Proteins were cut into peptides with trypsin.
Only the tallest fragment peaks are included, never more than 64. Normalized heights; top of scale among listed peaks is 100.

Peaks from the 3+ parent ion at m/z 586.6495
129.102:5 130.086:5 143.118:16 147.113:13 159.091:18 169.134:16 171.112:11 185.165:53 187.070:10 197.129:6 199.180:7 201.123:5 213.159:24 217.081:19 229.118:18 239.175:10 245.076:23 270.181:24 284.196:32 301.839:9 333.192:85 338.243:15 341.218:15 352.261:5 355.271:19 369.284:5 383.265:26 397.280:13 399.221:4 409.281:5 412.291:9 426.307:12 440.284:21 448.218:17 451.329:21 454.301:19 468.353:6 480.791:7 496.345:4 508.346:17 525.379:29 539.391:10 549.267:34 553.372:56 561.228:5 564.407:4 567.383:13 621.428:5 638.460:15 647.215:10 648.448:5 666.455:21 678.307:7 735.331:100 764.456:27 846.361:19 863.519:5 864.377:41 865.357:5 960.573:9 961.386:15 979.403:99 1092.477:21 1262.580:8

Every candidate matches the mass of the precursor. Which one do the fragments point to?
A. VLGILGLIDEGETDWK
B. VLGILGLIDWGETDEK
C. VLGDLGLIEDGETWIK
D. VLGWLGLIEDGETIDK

Candidate A.

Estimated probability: 99%
Identified fragments:
y(1)-18 129.10
y(1)-17 130.09
internal LG-28 143.12
y(1) 147.11
immonium W 159.09
internal LG 171.11
a(2) 185.17
internal EG 187.07
internal ID-28 201.12
b(2) 213.16
internal TD 217.08
internal ID 229.12
internal DE 245.08
b(3) 270.18
internal LGI 284.20
y(2) 333.19
internal GILG 341.22
a(4) 355.27
b(4) 383.27
internal LGIL 397.28
internal GLID 399.22
y(3) 448.22
a(5) 468.35
b(5) 496.35
a(6) 525.38
y(4) 549.27
b(6) 553.37
a(7) 638.46
b(7)-18 648.45
b(7) 666.46
y(5) 678.31
y(6) 735.33
y(7)-18 846.36
y(7) 864.38
y(8)-18 961.39
y(8) 979.40
y(9) 1092.48
y(11) 1262.58
Likely also present: LVPVYVELLK [z=2] - b(4) 409.28, y(6) 764.46, y(7) 863.52, y(8) 960.57